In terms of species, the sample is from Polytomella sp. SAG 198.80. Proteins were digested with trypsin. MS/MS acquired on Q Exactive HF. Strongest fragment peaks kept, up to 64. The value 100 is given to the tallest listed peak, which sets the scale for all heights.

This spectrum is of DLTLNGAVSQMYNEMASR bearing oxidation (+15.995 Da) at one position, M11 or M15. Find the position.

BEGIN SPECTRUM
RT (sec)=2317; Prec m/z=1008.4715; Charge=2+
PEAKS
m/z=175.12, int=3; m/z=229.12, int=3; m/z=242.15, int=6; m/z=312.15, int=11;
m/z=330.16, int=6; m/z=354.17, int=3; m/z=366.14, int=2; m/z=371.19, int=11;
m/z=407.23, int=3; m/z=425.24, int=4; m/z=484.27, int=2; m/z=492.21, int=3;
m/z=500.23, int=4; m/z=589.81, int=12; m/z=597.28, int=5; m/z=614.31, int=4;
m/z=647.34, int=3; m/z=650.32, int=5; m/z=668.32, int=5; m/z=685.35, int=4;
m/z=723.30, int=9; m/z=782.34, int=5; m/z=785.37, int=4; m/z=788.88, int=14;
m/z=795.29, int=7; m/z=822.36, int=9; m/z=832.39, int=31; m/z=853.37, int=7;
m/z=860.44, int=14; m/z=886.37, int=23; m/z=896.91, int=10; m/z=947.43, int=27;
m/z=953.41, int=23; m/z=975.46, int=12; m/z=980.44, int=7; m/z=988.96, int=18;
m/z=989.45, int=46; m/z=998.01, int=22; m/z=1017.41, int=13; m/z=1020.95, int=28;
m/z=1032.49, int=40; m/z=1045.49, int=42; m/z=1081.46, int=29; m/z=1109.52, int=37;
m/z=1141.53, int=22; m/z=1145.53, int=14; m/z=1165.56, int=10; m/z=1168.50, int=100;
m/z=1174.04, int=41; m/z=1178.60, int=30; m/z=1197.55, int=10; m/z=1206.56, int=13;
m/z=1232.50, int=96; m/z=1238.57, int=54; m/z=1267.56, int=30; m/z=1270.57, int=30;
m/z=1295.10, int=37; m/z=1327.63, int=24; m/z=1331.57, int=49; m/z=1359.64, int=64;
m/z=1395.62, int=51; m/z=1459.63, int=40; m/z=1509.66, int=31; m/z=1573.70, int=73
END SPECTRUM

M15 fits y6+ at 723.30 and y7+ at 886.37; the alternative, M11, fails to. DLTLNGAVSQMYNEM[+15.9949]ASR, modified at M15.

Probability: 0.90
Peak assignments:
- 175.12: y1+
- 229.12: b2+
- 312.15: b3-H2O+
- 330.16: b3+
- 425.24: b4-H2O+
- 597.28: b6-NH3+
- 614.31: b6+
- 668.32: b7-NH3+
- 685.35: b7+
- 723.30: y6+
- 886.37: y7+
- 953.41: y8-CH4SO+
- 1017.41: y8+
- 1168.50: y10-CH4SO+
- 1232.50: y10+
- 1331.57: y11+
- 1395.62: y13-CH4SO+
- 1459.63: y13+
- 1509.66: y14-CH4SO+